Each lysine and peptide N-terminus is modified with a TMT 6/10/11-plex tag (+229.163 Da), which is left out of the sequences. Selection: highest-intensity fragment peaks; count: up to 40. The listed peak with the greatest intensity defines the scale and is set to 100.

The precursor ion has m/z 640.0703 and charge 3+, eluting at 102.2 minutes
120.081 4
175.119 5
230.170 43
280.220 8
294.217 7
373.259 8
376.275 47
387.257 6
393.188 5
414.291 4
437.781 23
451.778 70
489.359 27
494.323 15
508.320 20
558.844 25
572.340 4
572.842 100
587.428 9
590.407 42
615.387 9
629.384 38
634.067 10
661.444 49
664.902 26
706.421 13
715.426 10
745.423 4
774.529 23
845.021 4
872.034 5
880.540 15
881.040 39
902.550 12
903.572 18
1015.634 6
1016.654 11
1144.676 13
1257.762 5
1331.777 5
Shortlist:
1. KWEIELATLK, probability 0.99
PTMs: only the fixed ones | Mass error: -0.9 ppm | Backbone bonds with an ion: 9 of 9 | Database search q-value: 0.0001
Fragment matches: 230.170 tag ion, 294.217 b1 2+, 376.275 y1, 387.257 b2 2+, 451.778 b3 2+, 489.359 y2, 508.320 b4 2+, 572.842 b5 2+, 587.428 b1, 590.407 y3, 629.384 b6 2+, 634.067 p-H2O 3+, 661.444 y4, 664.902 b7 2+, 706.421 b8-H2O 2+, 715.426 b8 2+, 774.529 y5, 902.550 b3, 903.572 y6, 1015.634 b4, 1016.654 y7, 1144.676 b5, 1257.762 b6, 1331.777 y9

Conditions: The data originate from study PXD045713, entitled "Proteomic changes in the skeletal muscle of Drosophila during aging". Organism(s): Drosophila melanogaster. Recorded for this sample: run type: fraction series; strain: w1118; material: thorax (skeletal muscle), male; mixed conditions: age 1 week and 8 weeks; fraction: 6. Digestion was done with trypsin. Tandem mass spectra were obtained on Orbitrap Fusion by means of HCD fragmentation.